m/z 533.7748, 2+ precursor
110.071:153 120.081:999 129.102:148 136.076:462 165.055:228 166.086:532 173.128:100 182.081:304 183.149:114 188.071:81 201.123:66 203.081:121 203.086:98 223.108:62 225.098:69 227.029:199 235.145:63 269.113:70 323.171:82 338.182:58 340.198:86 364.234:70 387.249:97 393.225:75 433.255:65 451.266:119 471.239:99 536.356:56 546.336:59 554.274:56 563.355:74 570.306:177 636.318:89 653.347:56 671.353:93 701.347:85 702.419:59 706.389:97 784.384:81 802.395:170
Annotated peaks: 120.08 Imm-F | 166.09 y1 | 173.13 TV-CO internal | 201.12 TV internal | 323.17 b3-NH3 | 340.20 b3 | 471.24 b4 | 570.31 b5 | 701.35 b6 | 784.38 b7-H2O | 802.40 b7
Peptide: NPKMVMTVF
Est. probability: 99%
Elemental formula: C48H79N11O12S2
Monoisotopic mass: 1065.5351 Da
Precursor mass error: -0.1 ppm
Intensity explained: 43%
Protein: Plastin-2 (LCP1, P13796)
Location: 608-616
Precursor neutral mass: 1065.535 Da

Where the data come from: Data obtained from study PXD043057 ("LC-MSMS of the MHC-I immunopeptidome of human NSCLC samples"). Species of origin: Homo sapiens. Frozen tumor tissue homogenized in CHAPS lysis buffer; MHC I complexes immunoprecipitated with W6/32 antibody beads, acid-eluted, peptides desalted on C18 stage tips; label-free nanoLC-MS/MS (C18, positive mode) on Q Exactive HF or Orbitrap Exploris 480. Enzyme field: none; sample not digested.